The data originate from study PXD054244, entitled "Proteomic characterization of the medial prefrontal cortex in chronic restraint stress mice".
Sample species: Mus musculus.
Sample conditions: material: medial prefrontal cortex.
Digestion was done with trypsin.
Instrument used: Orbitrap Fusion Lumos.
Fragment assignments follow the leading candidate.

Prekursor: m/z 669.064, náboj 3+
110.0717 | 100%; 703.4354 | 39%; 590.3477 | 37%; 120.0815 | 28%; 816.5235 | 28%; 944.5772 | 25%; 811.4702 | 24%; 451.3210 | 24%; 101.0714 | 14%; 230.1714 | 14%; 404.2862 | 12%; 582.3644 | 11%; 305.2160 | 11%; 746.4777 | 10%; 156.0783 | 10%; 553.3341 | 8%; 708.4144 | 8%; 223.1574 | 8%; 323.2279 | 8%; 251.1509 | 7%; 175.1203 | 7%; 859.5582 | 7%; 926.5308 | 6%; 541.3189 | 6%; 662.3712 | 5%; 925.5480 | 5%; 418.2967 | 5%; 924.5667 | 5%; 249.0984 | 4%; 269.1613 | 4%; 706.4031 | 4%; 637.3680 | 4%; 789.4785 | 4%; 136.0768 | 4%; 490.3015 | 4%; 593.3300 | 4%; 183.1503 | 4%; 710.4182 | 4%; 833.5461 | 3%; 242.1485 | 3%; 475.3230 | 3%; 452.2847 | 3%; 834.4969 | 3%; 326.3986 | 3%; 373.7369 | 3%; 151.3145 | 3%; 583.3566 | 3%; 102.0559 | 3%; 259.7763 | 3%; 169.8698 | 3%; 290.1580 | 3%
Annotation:
451.3210 → y1
582.3644 → y2
710.4182 → y3
811.4702 → y4
924.5667 → y5
708.4144 → y9++
404.2862 → b1
475.3230 → b2
590.3477 → b3
703.4354 → b4
816.5235 → b5
944.5772 → b6
541.3189 → b7++
223.1574 → internal-HI-CO
242.1485 → internal-LQ
251.1509 → internal-HI
101.0714 → imm. Q
110.0717 → imm. H
305.2160 → whole tag
First choice: [TMTpro]-VADLLQHITQMK[TMTpro] (confidence 99%)
Formula: C77[13C]14H155N19[15N]4O24S; Cleavages seen: 11 of 11; Observed mass: 2004.170 Da; Stretches of unproven order: none